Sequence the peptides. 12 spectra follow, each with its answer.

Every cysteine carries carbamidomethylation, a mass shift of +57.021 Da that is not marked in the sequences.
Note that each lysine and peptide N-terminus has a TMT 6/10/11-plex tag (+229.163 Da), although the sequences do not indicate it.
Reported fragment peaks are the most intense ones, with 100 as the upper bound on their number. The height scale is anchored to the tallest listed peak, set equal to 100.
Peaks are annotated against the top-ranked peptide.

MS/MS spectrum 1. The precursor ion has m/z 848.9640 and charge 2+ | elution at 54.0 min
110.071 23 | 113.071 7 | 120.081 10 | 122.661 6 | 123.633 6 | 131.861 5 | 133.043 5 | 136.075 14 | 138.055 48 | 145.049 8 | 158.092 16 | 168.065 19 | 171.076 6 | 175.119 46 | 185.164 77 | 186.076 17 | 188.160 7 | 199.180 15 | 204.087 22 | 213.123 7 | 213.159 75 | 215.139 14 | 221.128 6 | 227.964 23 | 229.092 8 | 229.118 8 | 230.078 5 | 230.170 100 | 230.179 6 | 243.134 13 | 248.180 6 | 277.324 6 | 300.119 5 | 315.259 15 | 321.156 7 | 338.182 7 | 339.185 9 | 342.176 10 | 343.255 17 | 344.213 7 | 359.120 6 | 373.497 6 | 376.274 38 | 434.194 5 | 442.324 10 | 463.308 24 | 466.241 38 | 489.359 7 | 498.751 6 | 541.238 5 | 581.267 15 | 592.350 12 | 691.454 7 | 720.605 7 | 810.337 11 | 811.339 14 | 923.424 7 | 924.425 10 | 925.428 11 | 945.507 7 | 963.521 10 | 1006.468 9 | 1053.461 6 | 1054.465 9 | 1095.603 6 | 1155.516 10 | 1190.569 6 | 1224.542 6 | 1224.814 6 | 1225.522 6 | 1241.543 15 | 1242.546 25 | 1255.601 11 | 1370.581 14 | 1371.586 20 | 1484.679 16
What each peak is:
intact tag 230.170
y1 376.274
b1 343.255
a1 315.259
y9 1255.601
b2 442.324
b7 1006.468
y2 489.359
y4 691.454
imm(C(cam)) 133.043
Proposed peptide: LVSCSDDTTIK
Posterior probability: 90%

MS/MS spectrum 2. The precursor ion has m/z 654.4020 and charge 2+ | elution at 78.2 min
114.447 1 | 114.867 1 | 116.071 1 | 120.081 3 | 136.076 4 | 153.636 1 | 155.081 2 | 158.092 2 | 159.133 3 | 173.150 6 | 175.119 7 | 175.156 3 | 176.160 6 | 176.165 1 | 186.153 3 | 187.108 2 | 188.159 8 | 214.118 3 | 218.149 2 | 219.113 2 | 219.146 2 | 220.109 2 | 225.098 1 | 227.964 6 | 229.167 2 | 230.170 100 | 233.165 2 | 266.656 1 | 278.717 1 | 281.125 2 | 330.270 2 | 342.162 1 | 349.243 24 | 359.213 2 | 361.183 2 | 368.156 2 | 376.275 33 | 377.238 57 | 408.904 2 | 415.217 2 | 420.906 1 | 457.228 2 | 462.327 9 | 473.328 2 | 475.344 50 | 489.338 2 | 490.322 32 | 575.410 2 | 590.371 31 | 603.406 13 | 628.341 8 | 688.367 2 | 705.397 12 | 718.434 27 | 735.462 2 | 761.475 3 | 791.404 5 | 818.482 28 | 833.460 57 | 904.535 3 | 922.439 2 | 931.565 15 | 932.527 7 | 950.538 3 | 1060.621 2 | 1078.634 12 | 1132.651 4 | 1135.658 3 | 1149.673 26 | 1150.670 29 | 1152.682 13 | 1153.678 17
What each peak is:
intact tag 230.170
b5 833.460
b1 377.238
y2 475.344
y1 376.275
b2 490.322
y3 590.371
y5 818.482
b4 718.434
a1 349.243
y6 931.565
b3 603.406
y4 705.397
a2 462.327
b6 932.527
imm(F) 120.081
a6 904.535
ILDD internal 457.228
a3 575.410
y4-NH3 688.367
Proposed peptide: FILDDVK
Posterior probability: 99%

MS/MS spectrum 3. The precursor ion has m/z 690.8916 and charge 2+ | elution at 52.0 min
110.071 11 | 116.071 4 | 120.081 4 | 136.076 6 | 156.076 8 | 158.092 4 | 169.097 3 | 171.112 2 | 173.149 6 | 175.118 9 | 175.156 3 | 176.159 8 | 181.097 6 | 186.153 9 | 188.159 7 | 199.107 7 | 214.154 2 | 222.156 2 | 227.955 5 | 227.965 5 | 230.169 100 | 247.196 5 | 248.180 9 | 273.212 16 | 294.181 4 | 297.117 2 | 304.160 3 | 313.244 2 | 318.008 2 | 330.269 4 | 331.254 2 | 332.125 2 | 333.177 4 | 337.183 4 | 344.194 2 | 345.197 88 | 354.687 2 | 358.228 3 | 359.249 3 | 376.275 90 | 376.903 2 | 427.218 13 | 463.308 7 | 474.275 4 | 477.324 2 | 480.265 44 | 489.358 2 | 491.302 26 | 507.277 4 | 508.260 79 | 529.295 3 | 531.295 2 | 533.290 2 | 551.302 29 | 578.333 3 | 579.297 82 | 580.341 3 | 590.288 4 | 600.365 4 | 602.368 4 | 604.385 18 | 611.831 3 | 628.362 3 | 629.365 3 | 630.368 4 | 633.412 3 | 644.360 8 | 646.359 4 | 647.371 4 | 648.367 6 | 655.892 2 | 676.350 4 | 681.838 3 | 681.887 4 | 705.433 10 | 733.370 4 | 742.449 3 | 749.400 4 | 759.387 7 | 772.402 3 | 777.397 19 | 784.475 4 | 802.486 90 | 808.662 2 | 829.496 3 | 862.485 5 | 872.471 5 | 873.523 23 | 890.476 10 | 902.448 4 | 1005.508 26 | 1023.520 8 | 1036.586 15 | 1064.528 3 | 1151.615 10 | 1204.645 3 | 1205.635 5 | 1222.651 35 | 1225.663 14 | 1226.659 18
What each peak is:
intact tag 230.169
y5 802.486
y1 376.275
b1 345.197
b3 579.297
b2 508.260
a2 480.265
a3 551.302
y2 491.302
b7 1005.508
y6 873.523
b5 777.397
y3 604.385
y7 1036.586
PTID internal 427.218
y4 705.433
b6 890.476
b5-H2O 759.387
PT internal 199.107
imm(Y) 136.076
PT-H2O internal 181.097
b6-H2O 872.471
a6 862.485
y5-H2O 784.475
a5 749.400
b4 676.350
prec-H2O 2+ 681.887
y2-NH3 474.275
y1-NH3 359.249
AP internal 169.097
PT-CO internal 171.112
Proposed peptide: DYAPTIDK
Posterior probability: 99%

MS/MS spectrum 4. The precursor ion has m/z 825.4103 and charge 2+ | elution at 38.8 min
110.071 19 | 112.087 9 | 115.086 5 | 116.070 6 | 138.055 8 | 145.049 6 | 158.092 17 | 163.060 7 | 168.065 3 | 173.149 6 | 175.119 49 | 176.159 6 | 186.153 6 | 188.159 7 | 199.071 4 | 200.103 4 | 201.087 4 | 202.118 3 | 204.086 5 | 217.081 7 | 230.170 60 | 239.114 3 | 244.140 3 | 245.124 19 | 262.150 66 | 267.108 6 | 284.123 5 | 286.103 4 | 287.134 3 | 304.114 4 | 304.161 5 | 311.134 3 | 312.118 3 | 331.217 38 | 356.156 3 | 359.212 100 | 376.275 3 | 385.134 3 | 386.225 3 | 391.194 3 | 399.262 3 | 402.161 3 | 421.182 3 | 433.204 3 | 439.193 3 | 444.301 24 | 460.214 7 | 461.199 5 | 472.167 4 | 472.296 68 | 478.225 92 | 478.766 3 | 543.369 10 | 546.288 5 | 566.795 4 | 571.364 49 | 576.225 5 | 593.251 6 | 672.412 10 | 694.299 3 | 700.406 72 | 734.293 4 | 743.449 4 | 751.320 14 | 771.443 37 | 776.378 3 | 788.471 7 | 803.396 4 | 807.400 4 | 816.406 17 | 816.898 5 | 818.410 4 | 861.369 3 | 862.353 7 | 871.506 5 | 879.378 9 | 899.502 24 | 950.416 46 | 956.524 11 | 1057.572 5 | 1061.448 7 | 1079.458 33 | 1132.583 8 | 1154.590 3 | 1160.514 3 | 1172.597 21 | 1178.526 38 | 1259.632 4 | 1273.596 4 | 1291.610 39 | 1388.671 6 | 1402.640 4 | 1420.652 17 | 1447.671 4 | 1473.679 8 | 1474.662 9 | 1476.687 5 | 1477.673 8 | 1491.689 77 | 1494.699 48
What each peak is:
b1 359.212
y4 478.225
b4 700.406
b2 472.296
y2 262.150
intact tag 230.170
b3 571.364
y1 175.119
y9 950.416
y12 1291.610
a1 331.217
y11 1178.526
b5 771.443
y10 1079.458
b6 899.502
a2 444.301
b9 1172.597
y2-NH3 245.124
y1-NH3 158.092
prec-H2O 2+ 816.406
y7 751.320
b7 956.524
a4 672.412
a3 543.369
imm(R-NH3) 112.087
y8 879.378
y10-H2O 1061.448
TD internal 217.081
y8-NH3 862.353
y4-H2O 460.214
b11 1388.671
y5 593.251
a6 871.506
y5-NH3 576.225
prec-NH3 2+ 816.898
y4-NH3 461.199
b8 1057.572
EA internal 201.087
b10 1259.632
TD-H2O internal 199.071
a5 743.449
TDS internal 304.114
y7-NH3 734.293
AQ internal 200.103
TDS-H2O internal 286.103
y12-H2O 1273.596
y6 694.299
y3 391.194
y11-H2O 1160.514
b9-H2O 1154.590
y8-H2O 861.369
y2-H2O 244.140
QGT internal 287.134
QGTD internal 402.161
Proposed peptide: EIVEAQGTDSESR
Posterior probability: 99%

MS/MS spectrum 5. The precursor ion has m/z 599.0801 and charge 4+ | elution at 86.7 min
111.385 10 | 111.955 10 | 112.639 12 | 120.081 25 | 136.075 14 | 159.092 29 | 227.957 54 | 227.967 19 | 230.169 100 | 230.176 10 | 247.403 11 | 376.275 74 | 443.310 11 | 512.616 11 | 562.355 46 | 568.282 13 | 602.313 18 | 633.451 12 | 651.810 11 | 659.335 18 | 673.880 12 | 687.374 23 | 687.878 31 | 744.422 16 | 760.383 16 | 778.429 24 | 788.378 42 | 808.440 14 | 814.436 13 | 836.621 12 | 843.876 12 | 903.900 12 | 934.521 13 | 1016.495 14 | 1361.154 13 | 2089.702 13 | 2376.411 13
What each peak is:
intact tag 230.169
y1 376.275
y2 562.355
b5 788.378
b8 2+ iso1 687.878
imm(W) 159.092
y4 778.429
b8 2+ 687.374
b4 659.335
b3 602.313
a5 760.383
b7 1016.495
b10 2+ 808.440
Proposed peptide: WADGEIDKIESEWK
Posterior probability: 99%

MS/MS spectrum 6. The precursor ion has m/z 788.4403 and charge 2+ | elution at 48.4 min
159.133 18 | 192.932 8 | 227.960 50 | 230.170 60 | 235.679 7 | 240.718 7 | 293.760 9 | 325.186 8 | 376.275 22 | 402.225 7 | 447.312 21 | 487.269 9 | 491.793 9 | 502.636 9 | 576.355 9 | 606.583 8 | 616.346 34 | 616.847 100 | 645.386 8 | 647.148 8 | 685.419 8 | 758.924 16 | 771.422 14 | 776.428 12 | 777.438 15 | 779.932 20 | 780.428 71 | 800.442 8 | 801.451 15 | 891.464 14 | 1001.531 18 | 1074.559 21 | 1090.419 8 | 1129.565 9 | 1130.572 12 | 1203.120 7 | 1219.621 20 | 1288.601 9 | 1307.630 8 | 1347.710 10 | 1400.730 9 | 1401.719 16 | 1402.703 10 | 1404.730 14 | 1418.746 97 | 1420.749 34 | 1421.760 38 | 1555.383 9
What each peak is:
intact tag 230.170
y9 2+ 616.346
y1 376.275
y2 447.312
prec-NH3 2+ 779.932
y6 891.464
b8 iso1 1130.572
y5 776.428
b8 1129.565
y3 576.355
b4 685.419
b5 800.442
Proposed peptide: DALRDAEEAK
Posterior probability: 99%

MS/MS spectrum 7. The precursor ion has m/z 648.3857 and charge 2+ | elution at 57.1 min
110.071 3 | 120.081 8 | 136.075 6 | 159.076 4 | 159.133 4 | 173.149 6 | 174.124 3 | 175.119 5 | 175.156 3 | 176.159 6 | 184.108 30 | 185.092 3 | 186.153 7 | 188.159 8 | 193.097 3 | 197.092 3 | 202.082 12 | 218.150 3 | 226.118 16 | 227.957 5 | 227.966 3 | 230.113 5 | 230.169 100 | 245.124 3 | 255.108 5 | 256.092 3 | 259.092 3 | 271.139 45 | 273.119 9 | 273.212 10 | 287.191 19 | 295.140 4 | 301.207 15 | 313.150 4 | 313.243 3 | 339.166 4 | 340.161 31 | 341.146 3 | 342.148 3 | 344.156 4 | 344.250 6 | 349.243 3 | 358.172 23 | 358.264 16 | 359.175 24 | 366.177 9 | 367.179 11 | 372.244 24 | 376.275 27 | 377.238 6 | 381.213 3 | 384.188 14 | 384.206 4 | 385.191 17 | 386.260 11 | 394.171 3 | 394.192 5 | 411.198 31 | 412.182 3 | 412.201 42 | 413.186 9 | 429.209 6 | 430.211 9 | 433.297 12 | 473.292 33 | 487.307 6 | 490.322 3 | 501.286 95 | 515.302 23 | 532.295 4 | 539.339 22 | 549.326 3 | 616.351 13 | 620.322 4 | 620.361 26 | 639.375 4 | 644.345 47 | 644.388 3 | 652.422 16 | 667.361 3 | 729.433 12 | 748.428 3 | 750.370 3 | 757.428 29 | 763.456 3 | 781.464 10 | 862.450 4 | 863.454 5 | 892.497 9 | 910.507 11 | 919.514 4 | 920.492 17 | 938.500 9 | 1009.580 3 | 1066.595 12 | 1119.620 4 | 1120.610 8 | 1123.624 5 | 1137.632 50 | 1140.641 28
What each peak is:
intact tag 230.169
b4 644.345
b5 757.428
y1 376.275
b3 515.302
y2 539.339
b1 287.191
b6 920.492
y3 652.422
a2 358.264
a4 616.351
a5 729.433
y5 910.507
b2 386.260
y4 781.464
y5-H2O 892.497
a3 487.307
imm(Y) 136.075
prec-H2O 2+ 639.375
y4-H2O 763.456
y6 1009.580
Proposed peptide: GVEELYK
Posterior probability: 99%

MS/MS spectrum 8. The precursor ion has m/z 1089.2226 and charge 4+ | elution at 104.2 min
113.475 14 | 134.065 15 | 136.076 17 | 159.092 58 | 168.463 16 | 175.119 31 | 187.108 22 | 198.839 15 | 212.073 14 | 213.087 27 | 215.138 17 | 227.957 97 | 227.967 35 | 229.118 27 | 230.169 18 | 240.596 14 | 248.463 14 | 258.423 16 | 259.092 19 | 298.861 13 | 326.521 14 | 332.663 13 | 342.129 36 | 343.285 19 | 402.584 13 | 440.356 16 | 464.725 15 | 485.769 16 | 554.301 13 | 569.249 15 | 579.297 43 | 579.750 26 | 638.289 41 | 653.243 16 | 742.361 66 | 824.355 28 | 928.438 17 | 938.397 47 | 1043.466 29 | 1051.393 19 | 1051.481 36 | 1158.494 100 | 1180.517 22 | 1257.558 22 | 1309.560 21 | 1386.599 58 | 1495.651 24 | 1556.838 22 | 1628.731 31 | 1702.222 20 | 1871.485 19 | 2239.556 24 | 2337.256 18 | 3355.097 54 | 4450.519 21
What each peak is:
b7 1158.494
b4 742.361
imm(W) 159.092
b9 1386.599
y8 938.397
b3 579.297
y5 638.289
y9 1051.481
EPD internal 342.129
y1 175.119
b11 1628.731
b6 1043.466
y7 824.355
PD internal 213.087
VE internal 229.118
y12 1495.651
b8 1257.558
y10 1180.517
y11 1309.560
EE internal 259.092
intact tag 230.169
imm(Y) 136.076
b5 928.438
Proposed peptide: FSDYWDDVELEQVEEGAEPDEFWEELNGEGQYDR
Posterior probability: 90%

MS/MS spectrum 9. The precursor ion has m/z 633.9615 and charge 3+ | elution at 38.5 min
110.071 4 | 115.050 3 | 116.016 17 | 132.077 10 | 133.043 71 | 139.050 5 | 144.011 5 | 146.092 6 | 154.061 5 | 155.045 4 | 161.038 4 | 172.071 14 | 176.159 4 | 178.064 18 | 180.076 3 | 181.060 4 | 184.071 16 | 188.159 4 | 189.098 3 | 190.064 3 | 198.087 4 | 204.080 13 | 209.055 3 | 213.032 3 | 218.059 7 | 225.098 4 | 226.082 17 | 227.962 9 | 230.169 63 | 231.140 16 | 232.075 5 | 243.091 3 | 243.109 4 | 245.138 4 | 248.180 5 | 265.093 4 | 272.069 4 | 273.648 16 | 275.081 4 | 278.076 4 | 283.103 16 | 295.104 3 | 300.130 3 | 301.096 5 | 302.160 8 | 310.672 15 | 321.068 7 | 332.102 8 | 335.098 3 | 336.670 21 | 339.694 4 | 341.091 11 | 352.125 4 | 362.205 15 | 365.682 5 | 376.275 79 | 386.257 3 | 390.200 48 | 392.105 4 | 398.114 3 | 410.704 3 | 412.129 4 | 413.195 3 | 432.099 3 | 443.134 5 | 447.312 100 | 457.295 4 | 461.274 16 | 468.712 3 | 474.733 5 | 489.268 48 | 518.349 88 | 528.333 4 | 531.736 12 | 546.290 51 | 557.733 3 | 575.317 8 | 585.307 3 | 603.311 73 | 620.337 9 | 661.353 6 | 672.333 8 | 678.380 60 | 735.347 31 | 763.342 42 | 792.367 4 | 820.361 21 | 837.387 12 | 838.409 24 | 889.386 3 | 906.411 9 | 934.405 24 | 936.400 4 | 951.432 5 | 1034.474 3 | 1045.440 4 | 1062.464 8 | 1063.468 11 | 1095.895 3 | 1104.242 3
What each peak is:
y2 447.312
y3 518.349
y1 376.275
b4 603.311
imm(C(cam)) 133.043
intact tag 230.169
y4 678.380
b3 546.290
b1 390.200
b2 489.268
b5 763.342
a5 735.347
y5 838.409
b7 934.405
b6 820.361
a2 461.274
a1 362.205
GN internal 172.071
CA-CO internal 204.080
a7 906.411
b8 1062.464
CGN internal 332.102
a4 575.317
CC internal 321.068
GC internal 218.059
y4-NH3 661.353
CA internal 232.075
a6 792.367
NQ internal 243.109
CCA internal 392.105
GGC internal 275.081
b8-NH3 1045.440
y4 2+ 339.694
GG internal 115.050
b4-H2O 585.307
a8 1034.474
GC-CO internal 190.064
GNQ internal 300.130
Proposed peptide: CVGGCGNQCCAAK
Posterior probability: 99%

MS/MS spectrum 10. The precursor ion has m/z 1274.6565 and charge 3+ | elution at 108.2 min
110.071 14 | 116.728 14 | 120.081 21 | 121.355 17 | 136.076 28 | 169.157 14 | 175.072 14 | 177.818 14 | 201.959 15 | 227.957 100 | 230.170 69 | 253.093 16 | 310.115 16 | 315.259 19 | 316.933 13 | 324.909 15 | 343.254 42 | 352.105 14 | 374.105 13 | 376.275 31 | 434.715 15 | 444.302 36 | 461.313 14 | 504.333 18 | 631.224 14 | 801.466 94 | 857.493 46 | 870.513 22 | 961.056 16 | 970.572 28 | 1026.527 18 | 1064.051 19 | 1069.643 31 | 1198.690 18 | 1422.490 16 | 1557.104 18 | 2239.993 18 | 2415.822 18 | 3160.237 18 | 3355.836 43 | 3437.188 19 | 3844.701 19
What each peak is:
y5 801.466
intact tag 230.170
b6 857.493
b1 343.254
b8 1069.643
y1 376.275
b7 970.572
imm(Y) 136.076
imm(F) 120.081
b17 2+ 1064.051
a1 315.259
b9 1198.690
y2 504.333
GHD internal 310.115
imm(H) 110.071
Proposed peptide: INADLTLVEYQSQLGHDVLESFGFDPAEQK
Posterior probability: 90%

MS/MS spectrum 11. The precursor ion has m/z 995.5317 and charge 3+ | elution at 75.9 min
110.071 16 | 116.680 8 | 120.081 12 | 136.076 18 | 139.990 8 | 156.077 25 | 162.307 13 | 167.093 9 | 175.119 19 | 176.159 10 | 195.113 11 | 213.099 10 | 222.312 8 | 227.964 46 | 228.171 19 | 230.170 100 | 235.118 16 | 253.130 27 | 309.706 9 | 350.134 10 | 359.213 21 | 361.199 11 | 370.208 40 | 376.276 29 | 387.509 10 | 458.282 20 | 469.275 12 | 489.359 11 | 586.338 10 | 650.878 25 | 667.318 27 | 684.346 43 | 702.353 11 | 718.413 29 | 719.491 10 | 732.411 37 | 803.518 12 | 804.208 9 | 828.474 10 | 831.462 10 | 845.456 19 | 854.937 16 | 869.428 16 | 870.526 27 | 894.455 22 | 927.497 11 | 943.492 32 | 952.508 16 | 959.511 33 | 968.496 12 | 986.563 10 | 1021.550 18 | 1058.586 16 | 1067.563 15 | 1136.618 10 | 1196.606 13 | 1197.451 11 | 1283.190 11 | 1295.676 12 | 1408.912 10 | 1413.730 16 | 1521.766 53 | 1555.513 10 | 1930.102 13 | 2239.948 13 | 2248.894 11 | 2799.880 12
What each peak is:
intact tag 230.170
y13 1521.766
y5 684.346
b8 2+ 732.411
b12 2+ 959.511
b6 943.492
y5-NH3 667.318
b7 2+ 650.878
b1 359.213
b2 458.282
y1 175.119
b10 2+ 845.456
y15 2+ 1021.550
imm(Y) 136.076
b14 2+ 1058.586
y7 869.428
y9 1067.563
y10 1196.606
y8 968.496
y11 1295.676
y2 361.199
b5 828.474
b3 586.338
Proposed peptide: EVQELDKYPEVEVVANPPEWR
Posterior probability: 99%

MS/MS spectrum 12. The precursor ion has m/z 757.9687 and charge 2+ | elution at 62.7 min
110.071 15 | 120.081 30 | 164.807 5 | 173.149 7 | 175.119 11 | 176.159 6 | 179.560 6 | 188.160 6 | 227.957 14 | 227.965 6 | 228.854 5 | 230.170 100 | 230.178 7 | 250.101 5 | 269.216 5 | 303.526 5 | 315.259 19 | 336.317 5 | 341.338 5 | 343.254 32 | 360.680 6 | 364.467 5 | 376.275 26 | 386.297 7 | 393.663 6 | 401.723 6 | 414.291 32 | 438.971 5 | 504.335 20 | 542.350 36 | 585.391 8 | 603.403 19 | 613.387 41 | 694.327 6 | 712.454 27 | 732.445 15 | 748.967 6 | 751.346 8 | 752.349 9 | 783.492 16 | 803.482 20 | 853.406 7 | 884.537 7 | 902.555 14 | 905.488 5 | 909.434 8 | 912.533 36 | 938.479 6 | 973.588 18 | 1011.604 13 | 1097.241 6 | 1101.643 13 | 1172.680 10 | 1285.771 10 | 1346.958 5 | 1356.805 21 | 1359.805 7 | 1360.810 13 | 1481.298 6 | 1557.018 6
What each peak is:
intact tag 230.170
b4 613.387
b3 542.350
b7 912.533
b1 343.254
b2 414.291
b5 712.454
y1 376.275
y2 504.335
y5 803.482
y3 603.403
a1 315.259
y7 973.588
b6 783.492
y4 732.445
y6 902.555
y8 1101.643
b8 1011.604
y9 1172.680
y3-H2O 585.391
y6-H2O 884.537
a2 386.297
prec-H2O 2+ 748.967
Proposed peptide: LAQAVAEVQK
Posterior probability: 99%

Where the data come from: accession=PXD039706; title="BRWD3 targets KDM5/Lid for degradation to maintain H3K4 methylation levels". Material from Drosophila melanogaster was analysed. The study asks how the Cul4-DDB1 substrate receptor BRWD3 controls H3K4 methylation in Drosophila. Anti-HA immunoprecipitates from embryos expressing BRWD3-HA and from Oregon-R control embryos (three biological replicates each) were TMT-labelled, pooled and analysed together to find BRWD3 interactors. Recorded for this sample: material: embryos; time: 18-24 h after egg laying; extract: anti-HA immunoprecipitation; mixed conditions: BRWD3-HA IP and Oregon-R control IP, 3 replicates each. The digesting enzyme was trypsin. Instrument: Orbitrap Fusion; fragmentation: HCD.